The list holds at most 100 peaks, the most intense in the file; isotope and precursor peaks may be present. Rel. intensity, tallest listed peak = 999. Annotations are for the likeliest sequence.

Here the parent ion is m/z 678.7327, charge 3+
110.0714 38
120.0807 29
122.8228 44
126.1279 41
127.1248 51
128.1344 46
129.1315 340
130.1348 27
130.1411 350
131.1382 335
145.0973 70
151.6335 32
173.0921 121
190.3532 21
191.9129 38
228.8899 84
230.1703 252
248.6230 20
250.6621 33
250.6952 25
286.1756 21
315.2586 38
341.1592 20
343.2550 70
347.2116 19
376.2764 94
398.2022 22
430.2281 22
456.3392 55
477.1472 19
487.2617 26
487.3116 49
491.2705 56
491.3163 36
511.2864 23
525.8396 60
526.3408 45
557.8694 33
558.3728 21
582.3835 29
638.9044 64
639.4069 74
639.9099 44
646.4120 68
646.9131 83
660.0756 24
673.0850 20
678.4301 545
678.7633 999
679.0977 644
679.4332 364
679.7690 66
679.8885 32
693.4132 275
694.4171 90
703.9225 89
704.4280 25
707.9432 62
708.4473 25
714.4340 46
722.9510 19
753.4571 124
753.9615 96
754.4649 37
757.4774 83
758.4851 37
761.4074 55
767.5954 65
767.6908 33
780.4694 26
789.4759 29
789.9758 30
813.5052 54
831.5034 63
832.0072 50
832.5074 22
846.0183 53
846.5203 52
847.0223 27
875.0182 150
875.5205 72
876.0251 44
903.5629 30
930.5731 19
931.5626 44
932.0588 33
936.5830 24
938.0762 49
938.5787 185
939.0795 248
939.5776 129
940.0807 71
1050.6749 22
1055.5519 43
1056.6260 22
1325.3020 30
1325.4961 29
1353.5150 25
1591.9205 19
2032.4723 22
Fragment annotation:
  376.2764 y1 +K[+229.1629]
  693.4132 y4 +PGY
  347.2116 y4^2
  1050.6749 y5 +K[+229.1629]
  525.8396 y5^2
  582.3835 y6^2 +L
  646.4120 y7^2 +Q
  703.9225 y8^2 +D
  753.4571 y9^2 +V
  831.5034 y11^2 +GV
  875.0182 y12^2 +S
  931.5626 y13^2 +L
  173.0921 b2 +TA
  286.1756 b3 +L
  430.2281 b5 +SG
  511.2864 b6-H2O
  145.0973 a2
  714.4340 int DQLK[+229.1629]
  230.1703 whole tag
  126.1279 reporter ion
  127.1248 reporter ion
  128.1344 reporter ion
  129.1315 reporter ion
  130.1348 reporter ion
  130.1411 reporter ion
  131.1382 reporter ion
  526.3408 y5^2 13C
  646.9131 y7^2 13C
  694.4171 y4 13C
  704.4280 y8^2 13C
  753.9615 y9^2 13C
  754.4649 y9^2 13C2
  832.0072 y11^2 13C
  832.5074 y11^2 13C2
  875.5205 y12^2 13C
  876.0251 y12^2 13C2
  932.0588 y13^2 13C
Peptide matches:
1. TALSGVVDQLK[+229.1629]PGYK[+229.1629]: 90%
Mods: a TMT 6/10/11-plex tag on K11 and a TMT 6/10/11-plex tag on K15; Formula: C87[13C]8H158N20[15N]2O26; Theoretical neutral mass: 2033.1927 Da; Explained intensity: 39%; Bonds covered: 11 of 14; Neutral mass: 2033.176 Da; Order not shown by the fragments: T1-A2, P12-Y14

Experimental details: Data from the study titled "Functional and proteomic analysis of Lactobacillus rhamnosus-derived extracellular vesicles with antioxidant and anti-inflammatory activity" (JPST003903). Sample source (organism): Lacticaseibacillus rhamnosus. Sample conditions: strain: BS-Pro-8 (KCTC 15876BP); material: bacterial vesicles (extracellular vesicles and cell-derived vesicles, pooled); method: TMT 6-plex, nano-LC C18, Orbitrap Exploris 480; tmt channels: extracellular vesicles and cell-derived vesicles. enzyme=trypsin. For these spectra the fragmentation method was HCD.